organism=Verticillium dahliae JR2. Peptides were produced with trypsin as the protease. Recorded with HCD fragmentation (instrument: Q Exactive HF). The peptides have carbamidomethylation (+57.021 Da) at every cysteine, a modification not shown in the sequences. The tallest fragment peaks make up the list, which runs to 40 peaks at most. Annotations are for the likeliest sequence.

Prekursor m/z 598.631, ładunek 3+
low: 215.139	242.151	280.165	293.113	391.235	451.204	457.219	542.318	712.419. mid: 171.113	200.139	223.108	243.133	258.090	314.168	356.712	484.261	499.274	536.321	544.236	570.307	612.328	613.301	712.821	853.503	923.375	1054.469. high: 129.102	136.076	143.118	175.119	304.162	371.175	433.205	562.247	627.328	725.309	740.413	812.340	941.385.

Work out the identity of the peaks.
* 175.119 = y1
* 304.162 = y2
* 433.205 = y3
* 562.247 = y4
* 725.309 = y5
* 812.340 = y6
* 941.385 = y7
* 1054.469 = y8
* 712.821 = y11++
* 171.113 = b2
* 242.151 = b3
* 627.328 = b6
* 314.168 = b6++
* 740.413 = b7
* 853.503 = b8
* 544.236 = y4-H2O
* 923.375 = y7-H2O
* 143.118 = a2
* 712.419 = a7
* 200.139 = AK internal
* 215.139 = LE-CO internal
* 243.133 = LE internal
* 258.090 = PC internal
* 293.113 = YE internal
* 371.175 = PCL internal
* 484.261 = PCLL internal
* 499.274 = KPCL internal
* 613.301 = PCLLE internal
* 136.076 = immonium Y

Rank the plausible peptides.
{"GLAKPCLLESYEEER": 0.99}

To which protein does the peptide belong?
Phenol 2-monooxygenase (BJF96_g2031, A0AA44WNP4), residues 377 to 391 (shared; other genes: 1).